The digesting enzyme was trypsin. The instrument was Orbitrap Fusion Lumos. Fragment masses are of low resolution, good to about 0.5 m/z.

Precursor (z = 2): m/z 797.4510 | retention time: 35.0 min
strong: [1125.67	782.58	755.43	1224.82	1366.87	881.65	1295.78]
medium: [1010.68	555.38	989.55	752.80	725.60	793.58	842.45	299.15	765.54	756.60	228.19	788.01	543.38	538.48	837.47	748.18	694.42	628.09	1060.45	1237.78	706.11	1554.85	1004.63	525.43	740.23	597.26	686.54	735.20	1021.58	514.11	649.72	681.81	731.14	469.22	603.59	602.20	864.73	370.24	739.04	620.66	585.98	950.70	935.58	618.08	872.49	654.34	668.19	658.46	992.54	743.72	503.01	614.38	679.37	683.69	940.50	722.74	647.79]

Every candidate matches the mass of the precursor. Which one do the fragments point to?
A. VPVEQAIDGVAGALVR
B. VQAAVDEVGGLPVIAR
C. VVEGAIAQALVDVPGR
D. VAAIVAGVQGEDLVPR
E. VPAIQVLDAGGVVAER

B. Matched b and y ions by option: 3 for A, 16 for B, 3 for C, 4 for D and 3 for E.

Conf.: 99%
Peaks accounted for: y5 = 555.38; y7 = 725.60; y8 = 782.58; y9 = 881.65; y10 = 1010.68; y11 = 1125.67; y12 = 1224.82; y13 = 1295.78; y14 = 1366.87; y15^2 = 748.18; b2 = 228.19; b3 = 299.15; b4 = 370.24; b5 = 469.22; y5-17 = 538.48; y8-17 = 765.54; b11-18 = 1021.58